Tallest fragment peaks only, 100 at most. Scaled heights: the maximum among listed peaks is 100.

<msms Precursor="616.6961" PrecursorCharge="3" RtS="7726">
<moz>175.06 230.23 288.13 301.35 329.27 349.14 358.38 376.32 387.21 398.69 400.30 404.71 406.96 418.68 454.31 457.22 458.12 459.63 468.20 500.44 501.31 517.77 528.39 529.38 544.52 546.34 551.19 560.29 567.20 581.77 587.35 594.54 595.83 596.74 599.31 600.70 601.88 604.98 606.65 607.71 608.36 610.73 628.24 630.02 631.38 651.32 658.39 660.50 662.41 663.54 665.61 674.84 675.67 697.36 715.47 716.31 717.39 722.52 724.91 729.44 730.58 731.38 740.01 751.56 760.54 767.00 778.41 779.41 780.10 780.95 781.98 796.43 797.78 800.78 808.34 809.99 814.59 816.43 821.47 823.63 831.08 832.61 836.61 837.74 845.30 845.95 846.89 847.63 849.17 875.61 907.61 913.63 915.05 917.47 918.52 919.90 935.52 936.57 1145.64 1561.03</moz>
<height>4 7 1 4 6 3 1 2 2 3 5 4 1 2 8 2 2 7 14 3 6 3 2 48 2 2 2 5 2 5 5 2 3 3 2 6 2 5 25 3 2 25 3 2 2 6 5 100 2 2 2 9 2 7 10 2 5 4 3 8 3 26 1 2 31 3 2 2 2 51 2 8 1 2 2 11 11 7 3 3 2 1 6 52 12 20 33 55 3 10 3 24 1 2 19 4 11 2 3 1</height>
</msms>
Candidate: not identified
Observed mass: 1847.066 Da

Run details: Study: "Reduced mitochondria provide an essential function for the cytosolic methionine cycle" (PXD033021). Source species: Paratrimastix pyriformis. The sample: material: cells; tmt channels: differential centrifugation subcellular fractions (LOPIT). Proteolysis: trypsin. Fragmentation was carried out by CID, with Orbitrap Fusion as the instrument. The fragment scans are low resolution (about ±0.5 m/z).